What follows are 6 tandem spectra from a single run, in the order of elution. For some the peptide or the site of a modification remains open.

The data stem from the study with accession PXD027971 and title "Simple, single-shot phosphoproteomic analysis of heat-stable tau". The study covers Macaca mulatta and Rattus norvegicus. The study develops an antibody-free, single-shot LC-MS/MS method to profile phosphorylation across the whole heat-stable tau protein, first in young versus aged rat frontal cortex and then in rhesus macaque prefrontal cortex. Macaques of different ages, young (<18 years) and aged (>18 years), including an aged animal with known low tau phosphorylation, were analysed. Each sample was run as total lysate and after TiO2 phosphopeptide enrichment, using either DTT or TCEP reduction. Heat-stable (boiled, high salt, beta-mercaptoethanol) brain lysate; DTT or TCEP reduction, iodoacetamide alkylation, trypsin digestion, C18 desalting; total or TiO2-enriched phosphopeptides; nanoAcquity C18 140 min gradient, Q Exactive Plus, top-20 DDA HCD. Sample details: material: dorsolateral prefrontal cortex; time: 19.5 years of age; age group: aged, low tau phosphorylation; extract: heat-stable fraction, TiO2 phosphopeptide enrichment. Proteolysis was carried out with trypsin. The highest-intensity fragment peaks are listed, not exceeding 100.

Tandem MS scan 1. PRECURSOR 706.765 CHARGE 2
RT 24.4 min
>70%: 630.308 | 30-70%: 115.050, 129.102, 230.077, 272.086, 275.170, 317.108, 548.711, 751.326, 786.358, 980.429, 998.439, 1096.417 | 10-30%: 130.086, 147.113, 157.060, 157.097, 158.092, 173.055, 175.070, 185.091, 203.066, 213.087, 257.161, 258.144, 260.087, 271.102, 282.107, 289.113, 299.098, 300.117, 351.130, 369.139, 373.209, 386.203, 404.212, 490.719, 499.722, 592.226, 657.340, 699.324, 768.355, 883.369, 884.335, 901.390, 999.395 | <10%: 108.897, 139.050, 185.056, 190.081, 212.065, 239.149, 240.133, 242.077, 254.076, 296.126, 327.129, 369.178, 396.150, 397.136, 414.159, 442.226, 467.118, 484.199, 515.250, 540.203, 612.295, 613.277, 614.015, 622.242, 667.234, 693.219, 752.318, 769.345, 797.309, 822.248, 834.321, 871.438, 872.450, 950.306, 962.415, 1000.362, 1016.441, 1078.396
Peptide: GGDSPDSS[+79.9663]PEEQK
Reliability: near certain
Lower-ranked matches: nothing close
PTMs: phosphorylation on S8
Calculated monoisotopic mass: 1411.5140 Da
Neutral mass: 1411.515 Da
Explained peaks:
147.113: y(1)
275.170: y(2)
404.212: y(3)
630.308: y(5)
797.309: y(6)
884.335: y(7)
1096.417: y(9)
548.711: y(9)++
592.226: y(10)++
115.050: b(2)
230.077: b(3)
317.108: b(4)
414.159: b(5)
129.102: y(1)-H2O
130.086: y(1)-NH3
257.161: y(2)-H2O
258.144: y(2)-NH3
386.203: y(3)-H2O
515.250: y(4)-H2O
612.295: y(5)-H2O
613.277: y(5)-NH3
699.324: y(6)-H3PO4
786.358: y(7)-H3PO4
901.390: y(8)-H3PO4
998.439: y(9)-H3PO4
1078.396: y(9)-H2O
499.722: y(9)-H3PO4++
540.203: y(9)-NH3++
212.065: b(3)-H2O
299.098: b(4)-H2O
396.150: b(5)-H2O
289.113: a(4)
157.097: internal SP-CO
173.055: internal GD
175.070: internal DS-CO
185.056: internal DS-H2O
185.091: internal SP
203.066: internal DS
213.087: internal PD
242.077: internal GDS-H2O
260.087: internal GDS
282.107: internal DSP-H2O
300.117: internal DSP
467.118: internal PDSS[+79.9663]
484.199: internal PEEQ

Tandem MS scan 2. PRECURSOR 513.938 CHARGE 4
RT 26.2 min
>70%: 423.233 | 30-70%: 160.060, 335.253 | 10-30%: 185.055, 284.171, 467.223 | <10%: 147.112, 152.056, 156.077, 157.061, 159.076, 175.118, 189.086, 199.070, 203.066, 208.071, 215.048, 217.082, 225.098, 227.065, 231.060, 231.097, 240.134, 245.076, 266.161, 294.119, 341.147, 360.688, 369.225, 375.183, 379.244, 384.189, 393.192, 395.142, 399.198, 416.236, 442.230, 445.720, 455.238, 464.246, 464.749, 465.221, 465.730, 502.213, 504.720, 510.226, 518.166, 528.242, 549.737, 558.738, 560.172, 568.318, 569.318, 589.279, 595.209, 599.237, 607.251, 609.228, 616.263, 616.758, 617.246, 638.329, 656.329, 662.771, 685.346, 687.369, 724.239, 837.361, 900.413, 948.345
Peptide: DDSHSAEDS[+79.9663]EDEKEDHK
Reliability: toss-up
Lower-ranked matches: DDSHS[+79.9663]AEDSEDEKEDHK (long shot); DDS[+79.9663]HSAEDSEDEKEDHK (long shot)
Neutral mass: 2051.723 Da
Explained peaks, assuming the first:
147.112: y(1)
284.171: y(2)
399.198: y(3)
528.242: y(4)
656.329: y(5)
393.192: y(6)++
900.413: y(7)
231.060: b(2)
266.161: y(2)-H2O
510.226: y(4)-H2O
638.329: y(5)-H2O
384.189: y(6)-H2O++
549.737: y(9)-H3PO4++
607.251: y(10)-H3PO4++
595.209: b(6)-H2O
203.066: a(2)

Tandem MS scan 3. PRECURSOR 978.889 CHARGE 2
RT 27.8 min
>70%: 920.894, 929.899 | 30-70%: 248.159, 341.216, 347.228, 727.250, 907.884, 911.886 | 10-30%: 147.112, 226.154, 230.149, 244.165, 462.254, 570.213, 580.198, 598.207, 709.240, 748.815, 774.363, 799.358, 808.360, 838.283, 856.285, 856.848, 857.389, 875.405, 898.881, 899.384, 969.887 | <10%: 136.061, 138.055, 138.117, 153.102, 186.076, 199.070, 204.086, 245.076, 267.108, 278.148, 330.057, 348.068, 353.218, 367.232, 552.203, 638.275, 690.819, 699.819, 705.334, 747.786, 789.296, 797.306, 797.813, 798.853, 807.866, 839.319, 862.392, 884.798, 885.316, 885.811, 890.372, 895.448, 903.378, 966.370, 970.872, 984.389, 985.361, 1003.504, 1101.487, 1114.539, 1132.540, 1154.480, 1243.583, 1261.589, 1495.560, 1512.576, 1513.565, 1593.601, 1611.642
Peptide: EDTDHEEKTS[+79.9663]NEDVTK
Reliability: very likely
Lower-ranked matches: EDTDHEEKT[+79.9663]SNEDVTK (long shot)
PTMs: phosphorylation on S10
Calculated monoisotopic mass: 1955.7633 Da
Protein match: PC4 and SFRS1-interacting protein (PSIP1, F6W6Z6)
Neutral mass: 1955.763 Da
Explained peaks, assuming the first:
147.112: y(1)
248.159: y(2)
347.228: y(3)
462.254: y(4)
705.334: y(6)
1101.487: y(9)
748.815: y(12)++
1611.642: y(13)
856.848: y(14)++
245.076: b(2)
598.207: b(5)
727.250: b(6)
856.285: b(7)
984.389: b(8)
230.149: y(2)-H2O
774.363: y(7)-H3PO4
875.405: y(8)-H3PO4
1003.504: y(9)-H3PO4
1132.540: y(10)-H3PO4
1261.589: y(11)-H3PO4
699.819: y(12)-H3PO4++
797.813: y(13)-NH3++
807.866: y(14)-H3PO4++
580.198: b(5)-H2O
709.240: b(6)-H2O
838.283: b(7)-H2O
966.370: b(8)-H2O
1512.576: b(13)-H3PO4
570.213: a(5)
929.899: parent-H3PO4++
969.887: parent-H2O++
267.108: internal HE

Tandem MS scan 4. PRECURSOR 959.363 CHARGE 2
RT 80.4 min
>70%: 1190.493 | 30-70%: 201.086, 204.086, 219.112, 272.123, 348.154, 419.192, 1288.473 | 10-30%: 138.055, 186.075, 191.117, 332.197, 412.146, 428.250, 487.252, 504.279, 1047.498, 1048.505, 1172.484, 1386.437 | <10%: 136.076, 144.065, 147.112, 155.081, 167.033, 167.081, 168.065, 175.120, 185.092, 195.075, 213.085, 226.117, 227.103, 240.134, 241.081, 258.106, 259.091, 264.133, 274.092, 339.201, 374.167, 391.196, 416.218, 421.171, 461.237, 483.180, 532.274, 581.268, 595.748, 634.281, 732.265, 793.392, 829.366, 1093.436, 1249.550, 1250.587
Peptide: FAEALPSNEEGES[+79.9663]YS[+79.9663]K
Reliability: likely
Lower-ranked matches: FAEALPSNEEGESY[+79.9663]S[+79.9663]K (long shot); FAEALPSNEEGES[+79.9663]Y[+79.9663]SK (long shot); FAEALPS[+79.9663]NEEGESYS[+79.9663]K (long shot)
Neutral mass: 1916.711 Da
Explained peaks, assuming the first:
147.112: y(1)
1386.437: y(11)
219.112: b(2)
348.154: b(3)
419.192: b(4)
532.274: b(5)
1288.473: y(11)-H3PO4
191.117: a(2)
391.196: a(4)
504.279: a(5)
272.123: internal AEA
136.076: imm. Y

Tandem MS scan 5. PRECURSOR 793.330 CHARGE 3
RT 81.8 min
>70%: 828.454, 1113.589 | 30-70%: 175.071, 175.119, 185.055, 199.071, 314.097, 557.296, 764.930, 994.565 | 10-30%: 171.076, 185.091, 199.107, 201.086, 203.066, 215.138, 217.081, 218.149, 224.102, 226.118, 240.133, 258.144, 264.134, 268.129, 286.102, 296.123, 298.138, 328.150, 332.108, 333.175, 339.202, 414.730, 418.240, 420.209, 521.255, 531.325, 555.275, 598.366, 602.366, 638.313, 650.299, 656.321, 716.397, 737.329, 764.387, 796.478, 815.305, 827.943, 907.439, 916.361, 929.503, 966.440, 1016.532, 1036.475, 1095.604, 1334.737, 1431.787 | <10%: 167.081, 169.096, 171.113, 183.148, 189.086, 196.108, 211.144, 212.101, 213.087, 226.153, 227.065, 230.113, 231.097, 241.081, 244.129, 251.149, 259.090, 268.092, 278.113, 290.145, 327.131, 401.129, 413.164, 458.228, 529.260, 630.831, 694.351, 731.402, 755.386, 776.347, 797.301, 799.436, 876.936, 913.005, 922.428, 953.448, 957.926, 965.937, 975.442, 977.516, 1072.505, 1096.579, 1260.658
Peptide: DSESSNDDTS[+79.9663]FPSTPEAIKDR
Reliability: long shot
Lower-ranked matches: DSESS[+79.9663]NDDTSFPSTPEAIKDR (long shot); DSESSNDDT[+79.9663]SFPSTPEAIKDR (long shot); DSES[+79.9663]SNDDTSFPSTPEAIKDR (long shot)
Neutral mass: 2376.968 Da
Explained peaks, assuming the first:
175.119: y(1)
290.145: y(2)
418.240: y(3)
531.325: y(4)
602.366: y(5)
731.402: y(6)
828.454: y(7)
414.730: y(7)++
929.503: y(8)
1016.532: y(9)
1113.589: y(10)
557.296: y(10)++
1260.658: y(11)
630.831: y(11)++
203.066: b(2)
332.108: b(3)
185.055: b(2)-H2O
314.097: b(3)-H2O
401.129: b(4)-H2O
175.071: a(2)
298.138: internal PEA
328.150: internal TPE

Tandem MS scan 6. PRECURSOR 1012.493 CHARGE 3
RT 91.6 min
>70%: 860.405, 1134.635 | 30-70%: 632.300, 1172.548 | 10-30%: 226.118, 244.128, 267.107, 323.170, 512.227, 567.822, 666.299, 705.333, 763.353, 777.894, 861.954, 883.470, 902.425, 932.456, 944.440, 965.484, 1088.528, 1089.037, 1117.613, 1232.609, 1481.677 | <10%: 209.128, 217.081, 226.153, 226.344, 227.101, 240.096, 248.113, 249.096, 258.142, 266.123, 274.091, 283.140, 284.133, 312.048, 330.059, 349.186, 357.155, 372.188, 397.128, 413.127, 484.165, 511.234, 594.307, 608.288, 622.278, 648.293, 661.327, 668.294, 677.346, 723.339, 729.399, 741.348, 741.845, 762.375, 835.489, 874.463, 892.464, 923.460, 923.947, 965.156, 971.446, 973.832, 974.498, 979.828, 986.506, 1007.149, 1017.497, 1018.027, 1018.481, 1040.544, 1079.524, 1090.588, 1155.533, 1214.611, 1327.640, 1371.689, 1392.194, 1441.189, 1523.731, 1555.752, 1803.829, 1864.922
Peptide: RRATLGPT[+79.9663]PTTPPQPPDPSQPPPGPMQH
Reliability: toss-up
Lower-ranked matches: RRAT[+79.9663]LGPTPTTPPQPPDPSQPPPGPMQH (long shot); RRATLGPTPTT[+79.9663]PPQPPDPSQPPPGPMQH (long shot)
Neutral mass: 3034.457 Da
Explained peaks, assuming the first:
284.133: y(2)
512.227: y(4)
666.299: y(6)
763.353: y(7)
860.405: y(8)
1172.548: y(11)
1481.677: y(14)
741.348: y(14)++
1803.829: y(17)
902.425: y(17)++
1232.609: b(11)
777.894: b(14)++
932.456: b(17)++
1088.528: b(20)++
266.123: y(2)-H2O
267.107: y(2)-NH3
971.446: y(9)-NH3
944.440: y(18)-NH3++
835.489: b(8)-H3PO4
1134.635: b(11)-H3PO4
1214.611: b(11)-H2O
567.822: b(11)-H3PO4++
883.470: b(17)-H3PO4++
923.947: b(17)-NH3++
1079.524: b(20)-H2O++
979.828: parent-H3PO4+++
226.118: internal PQ
323.170: internal PPQ
349.186: internal PPPG
357.155: internal PMQ
511.234: internal PGPMQ
608.288: internal PPGPMQ
622.278: internal PPDPSQ
632.300: internal PPQPPD
1089.037: b(20)++ isotope